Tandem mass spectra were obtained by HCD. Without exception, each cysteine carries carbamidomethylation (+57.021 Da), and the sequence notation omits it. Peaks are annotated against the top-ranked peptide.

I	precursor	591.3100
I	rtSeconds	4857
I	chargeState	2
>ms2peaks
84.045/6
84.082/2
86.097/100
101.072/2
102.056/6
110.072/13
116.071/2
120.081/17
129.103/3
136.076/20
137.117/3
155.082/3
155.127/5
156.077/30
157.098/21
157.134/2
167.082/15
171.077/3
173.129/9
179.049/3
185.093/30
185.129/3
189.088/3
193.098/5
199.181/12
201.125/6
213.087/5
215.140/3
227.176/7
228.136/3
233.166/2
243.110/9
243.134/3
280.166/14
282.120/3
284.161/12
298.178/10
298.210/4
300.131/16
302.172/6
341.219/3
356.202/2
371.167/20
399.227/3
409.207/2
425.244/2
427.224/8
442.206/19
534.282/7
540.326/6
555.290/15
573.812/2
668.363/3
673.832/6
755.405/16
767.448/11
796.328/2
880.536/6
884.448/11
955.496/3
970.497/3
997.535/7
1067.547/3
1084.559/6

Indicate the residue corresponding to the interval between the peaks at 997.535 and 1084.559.
That is a gap of 87.024, so it matches serine (S) (residue mass 87.032).

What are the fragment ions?
156.077  y1 +H
243.110  y2 +S
300.131  y3 +G
371.167  y4 +A
442.206  y5 +A
555.290  y6 +L
755.405  y8 +SL
884.448  y9 +E
997.535  y10 +L
1084.559  y11 +S
185.093  b2 +PS
298.178  b3 +L
427.224  b4 +E
282.120  y3-H2O
167.082  b2-H2O
280.166  b3-H2O
409.207  b4-H2O
157.098  a2
399.227  a4
157.134  internal LA-CO
173.129  internal SL-CO
185.129  internal LA
199.181  internal LL-CO
201.125  internal SL
215.140  internal LE-CO
227.176  internal LL
243.134  internal LE
84.045  imm E-H2O
86.097  imm L/I
102.056  imm E
110.072  imm H

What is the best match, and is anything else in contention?
#1 PSLESLLAAGSH (very high, 99%)